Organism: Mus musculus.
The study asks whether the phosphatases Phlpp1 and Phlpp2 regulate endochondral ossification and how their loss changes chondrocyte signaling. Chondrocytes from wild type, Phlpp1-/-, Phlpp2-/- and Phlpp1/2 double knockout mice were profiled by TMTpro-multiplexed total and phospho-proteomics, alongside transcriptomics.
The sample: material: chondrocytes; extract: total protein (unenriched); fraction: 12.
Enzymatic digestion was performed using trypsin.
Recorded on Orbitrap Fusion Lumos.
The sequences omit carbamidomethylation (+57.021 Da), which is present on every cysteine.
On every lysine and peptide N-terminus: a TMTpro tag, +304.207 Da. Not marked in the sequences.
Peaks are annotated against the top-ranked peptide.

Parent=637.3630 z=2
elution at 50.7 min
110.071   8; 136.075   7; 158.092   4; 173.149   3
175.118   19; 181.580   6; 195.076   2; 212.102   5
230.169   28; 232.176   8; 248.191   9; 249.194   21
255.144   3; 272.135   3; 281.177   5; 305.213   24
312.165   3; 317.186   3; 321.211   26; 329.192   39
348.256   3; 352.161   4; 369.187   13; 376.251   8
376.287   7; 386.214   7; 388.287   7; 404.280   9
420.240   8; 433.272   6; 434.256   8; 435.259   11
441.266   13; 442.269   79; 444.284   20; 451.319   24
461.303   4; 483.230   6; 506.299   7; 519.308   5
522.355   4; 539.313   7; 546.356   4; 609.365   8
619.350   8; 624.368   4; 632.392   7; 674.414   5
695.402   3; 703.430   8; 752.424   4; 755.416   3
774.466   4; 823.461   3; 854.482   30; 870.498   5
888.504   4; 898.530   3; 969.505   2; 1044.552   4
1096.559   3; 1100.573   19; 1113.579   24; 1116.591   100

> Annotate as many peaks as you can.
y1 +R 175.118, y3 +PN 386.214, y7 755.416, y8 +V 854.482, b1 +D 420.240, b2 +V 519.308, b3 +L 632.392, b4 +A 703.430, b5 +A 774.466, b6 +N 888.504, y1-NH3 158.092, y2-NH3 272.135, y3-NH3 369.187, y4-NH3 483.230, b6-H2O 870.498, tag ion 305.213

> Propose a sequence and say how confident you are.
  DVLAANPNR | 99%

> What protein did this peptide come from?
Transformation/transcription domain-associated protein (Trrap, Q80YV3), residues 302 to 310.

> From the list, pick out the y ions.
y1, y3, y7 and y8.